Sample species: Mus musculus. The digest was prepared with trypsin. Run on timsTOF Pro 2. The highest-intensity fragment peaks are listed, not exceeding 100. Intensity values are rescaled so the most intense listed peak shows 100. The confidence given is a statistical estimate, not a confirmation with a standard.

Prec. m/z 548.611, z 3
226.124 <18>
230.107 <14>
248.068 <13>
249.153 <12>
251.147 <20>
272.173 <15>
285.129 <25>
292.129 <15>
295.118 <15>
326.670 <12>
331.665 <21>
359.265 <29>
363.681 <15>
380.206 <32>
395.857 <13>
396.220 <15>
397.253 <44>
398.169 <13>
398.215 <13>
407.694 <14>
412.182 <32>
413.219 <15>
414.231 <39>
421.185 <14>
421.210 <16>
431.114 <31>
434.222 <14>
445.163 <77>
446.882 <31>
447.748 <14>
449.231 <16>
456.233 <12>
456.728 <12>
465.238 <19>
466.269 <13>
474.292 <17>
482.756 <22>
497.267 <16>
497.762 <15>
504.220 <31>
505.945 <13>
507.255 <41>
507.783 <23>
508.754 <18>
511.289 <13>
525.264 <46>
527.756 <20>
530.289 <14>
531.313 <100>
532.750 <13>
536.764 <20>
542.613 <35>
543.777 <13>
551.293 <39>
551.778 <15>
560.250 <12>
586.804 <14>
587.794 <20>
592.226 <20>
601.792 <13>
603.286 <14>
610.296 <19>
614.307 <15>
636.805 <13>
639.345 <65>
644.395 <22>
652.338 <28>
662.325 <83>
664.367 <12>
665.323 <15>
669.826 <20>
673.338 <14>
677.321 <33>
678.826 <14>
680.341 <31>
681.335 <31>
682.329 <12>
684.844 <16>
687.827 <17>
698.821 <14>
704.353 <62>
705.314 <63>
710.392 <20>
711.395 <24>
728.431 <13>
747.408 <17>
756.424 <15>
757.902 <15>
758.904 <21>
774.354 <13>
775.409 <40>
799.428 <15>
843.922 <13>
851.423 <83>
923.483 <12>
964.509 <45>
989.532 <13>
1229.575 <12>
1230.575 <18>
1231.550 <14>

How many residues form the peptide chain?
A total of 13 residues.

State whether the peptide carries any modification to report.
Yes, the following: carbamidomethylation on C9.

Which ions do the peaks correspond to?
| m/z | ion |
|---|---|
| 397.253 | y3 |
| 704.353 | y5 |
| 851.423 | y6 |
| 964.509 | y7 |
| 482.756 | y7++ |
| 551.293 | y8++ |
| 757.902 | y12++ |
| 680.341 | b6 |
| 412.182 | b4-H2O |
| 525.264 | b5-H2O |
| 662.325 | b6-H2O |
| 331.665 | b6-H2O++ |
| 775.409 | b7-H2O |
| 1229.575 | b10-H2O |
| 1230.575 | b10-NH3 |
| 652.338 | a6 |
| 542.613 | prec-H2O+++ |
| 445.163 | int. C(+57.02)FH |

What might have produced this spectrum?
1. EGDKLHLFC(+57.02)FHLK (99%)

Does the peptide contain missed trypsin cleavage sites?
Cleavage did not occur after K4; the total is 1.

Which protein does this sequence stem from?
Myeloid cell nuclear differentiation antigen-like protein (Mndal, D0QMC3), residues 468 to 480 (not unique: other genes encoding it, 3).

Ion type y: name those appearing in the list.
y3, y5, y6, y7, y8 and y12.

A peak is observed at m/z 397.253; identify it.
m/z 397.253 is assigned as y3, that is, the last 3 residues (HLK), charge 1+.